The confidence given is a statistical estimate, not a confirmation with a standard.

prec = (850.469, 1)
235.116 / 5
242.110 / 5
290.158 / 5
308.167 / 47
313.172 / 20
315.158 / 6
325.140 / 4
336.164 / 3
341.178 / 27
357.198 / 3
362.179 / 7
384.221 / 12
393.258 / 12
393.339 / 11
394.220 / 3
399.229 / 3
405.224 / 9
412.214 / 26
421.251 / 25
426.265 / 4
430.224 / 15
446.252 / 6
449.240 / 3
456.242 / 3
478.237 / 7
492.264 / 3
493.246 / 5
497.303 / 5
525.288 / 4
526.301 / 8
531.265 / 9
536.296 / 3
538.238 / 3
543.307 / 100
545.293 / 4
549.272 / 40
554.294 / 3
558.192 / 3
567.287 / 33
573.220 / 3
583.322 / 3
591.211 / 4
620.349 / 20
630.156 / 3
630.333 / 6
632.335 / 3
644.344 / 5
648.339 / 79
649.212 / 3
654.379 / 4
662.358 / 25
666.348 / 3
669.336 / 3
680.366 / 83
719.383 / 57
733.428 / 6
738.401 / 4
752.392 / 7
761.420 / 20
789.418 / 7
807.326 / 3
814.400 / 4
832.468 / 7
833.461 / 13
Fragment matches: internal-HP = 235.116; internal-PSG = 242.110; b3 = 308.167; internal-SGVA = 315.158; internal-PSGV = 341.178; b4 = 405.224; internal-PSGVA = 412.214; y5 = 446.252; b5 = 492.264; y6-H2O = 525.288; b6-H2O = 531.265; y6 = 543.307; b6 = 549.272; a7 = 620.349; b7-H2O = 630.333; b7 = 648.339; y7-H2O = 662.358; y7 = 680.366; b8 = 719.383; y8-H2O = 761.420; precursor-H2O = 832.468; precursor-NH3 = 833.461
Best hit: AVHPSGVAL
Estimated confidence: confident
Formula: C38H63N11O11 | Calculated mass: 849.4709 Da | Explained intensity: 69% | Backbone bonds with an ion: 7 of 8 | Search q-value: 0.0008 | Protein match: Ubiquitin-like protein ISG15 (ISG15, P05161) | Position in protein: 46-54 | Protein's organism: Homo sapiens | Measured neutral mass: 849.462 Da

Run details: Material from Homo sapiens was analysed. The peptides were measured without protease digestion. The mass spectrometer was Bruker Daltonics timsTOF series.